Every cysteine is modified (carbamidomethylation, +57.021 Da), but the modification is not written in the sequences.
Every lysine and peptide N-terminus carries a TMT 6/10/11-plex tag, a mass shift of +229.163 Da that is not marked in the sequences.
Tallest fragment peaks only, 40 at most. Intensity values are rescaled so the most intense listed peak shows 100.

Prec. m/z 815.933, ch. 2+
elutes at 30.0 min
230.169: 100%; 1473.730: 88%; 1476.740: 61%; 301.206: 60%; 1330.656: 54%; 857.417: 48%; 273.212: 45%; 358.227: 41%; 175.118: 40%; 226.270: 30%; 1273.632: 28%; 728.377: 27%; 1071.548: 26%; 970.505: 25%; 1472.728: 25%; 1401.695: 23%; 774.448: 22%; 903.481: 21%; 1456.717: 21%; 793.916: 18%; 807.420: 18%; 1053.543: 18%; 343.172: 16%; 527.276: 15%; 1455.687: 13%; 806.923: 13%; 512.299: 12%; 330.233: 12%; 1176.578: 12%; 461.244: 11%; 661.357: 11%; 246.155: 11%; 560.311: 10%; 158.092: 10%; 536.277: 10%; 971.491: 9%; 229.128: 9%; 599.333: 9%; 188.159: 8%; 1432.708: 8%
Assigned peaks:
* 158.092 = y1-NH3
* 175.118 = y1
* 229.128 = y2-NH3
* 230.169 = intact tag
* 246.155 = y2
* 273.212 = a1
* 301.206 = b1
* 330.233 = a2
* 343.172 = y3-NH3
* 358.227 = b2
* 461.244 = y4
* 512.299 = b4
* 560.311 = y5
* 599.333 = b5
* 661.357 = y6
* 728.377 = b6
* 774.448 = y7
* 806.923 = precursor-H2O²⁺
* 807.420 = precursor-NH3²⁺
* 857.417 = b7
* 903.481 = y8
* 970.505 = b8
* 1053.543 = b9-H2O
* 1071.548 = b9
* 1176.578 = y11
* 1273.632 = y12
* 1330.656 = y13
Sequences that fit:
1. AGPGSEELTVTNAR (confidence 99%)
PTMs: only the fixed ones
Explained intensity: 68%
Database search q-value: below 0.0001
Source protein: Kinesin-like protein KIFC1 (KIFC1, Q9BW19)
Observed mass: 1629.851 Da
Residues whose order the peaks leave open: T11-N12

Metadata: Source species: Homo sapiens. Sample conditions: strain: SaOS-2; material: osteosarcoma cells; tmt mix: MST4 overexpression and empty vector control, three replicates each. Proteins were subjected to digestion with trypsin. Tandem mass spectra were obtained on Orbitrap Fusion by means of HCD fragmentation.